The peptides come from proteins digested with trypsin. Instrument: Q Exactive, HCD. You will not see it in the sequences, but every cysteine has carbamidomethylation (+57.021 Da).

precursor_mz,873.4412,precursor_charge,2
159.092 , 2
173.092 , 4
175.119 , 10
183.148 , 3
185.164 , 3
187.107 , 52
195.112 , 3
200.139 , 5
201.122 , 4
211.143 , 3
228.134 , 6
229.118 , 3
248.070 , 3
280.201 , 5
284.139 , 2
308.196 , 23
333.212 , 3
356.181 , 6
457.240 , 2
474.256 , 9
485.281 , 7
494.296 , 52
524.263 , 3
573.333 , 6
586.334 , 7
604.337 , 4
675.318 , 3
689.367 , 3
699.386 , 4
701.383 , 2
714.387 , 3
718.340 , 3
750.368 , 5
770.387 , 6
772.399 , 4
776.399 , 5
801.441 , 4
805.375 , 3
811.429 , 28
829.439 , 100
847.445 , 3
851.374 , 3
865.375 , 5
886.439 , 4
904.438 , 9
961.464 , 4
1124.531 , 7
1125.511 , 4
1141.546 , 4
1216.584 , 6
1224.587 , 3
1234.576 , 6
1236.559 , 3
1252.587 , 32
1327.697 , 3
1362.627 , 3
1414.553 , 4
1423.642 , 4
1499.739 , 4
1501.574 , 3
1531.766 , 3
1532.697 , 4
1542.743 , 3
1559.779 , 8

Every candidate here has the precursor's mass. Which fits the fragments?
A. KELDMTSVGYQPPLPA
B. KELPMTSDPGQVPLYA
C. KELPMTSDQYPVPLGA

Select A (KELDMTSVGYQPPLPA). Match counts for b and y ions: 10 for A, 0 for B and 0 for C.

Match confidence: 0.99
Identified fragments:
y_2: 187.107
y_5: 494.296
b_6: 718.340
b_7: 805.375
b_8: 904.438
b_9: 961.464
b_10: 1124.531
b_11: 1252.587
b_12(2+): 675.318
b_14: 1559.779
b_8-18: 886.439
b_11-18: 1234.576
b_14-17: 1542.743
a_11: 1224.587
internal-PPL: 308.196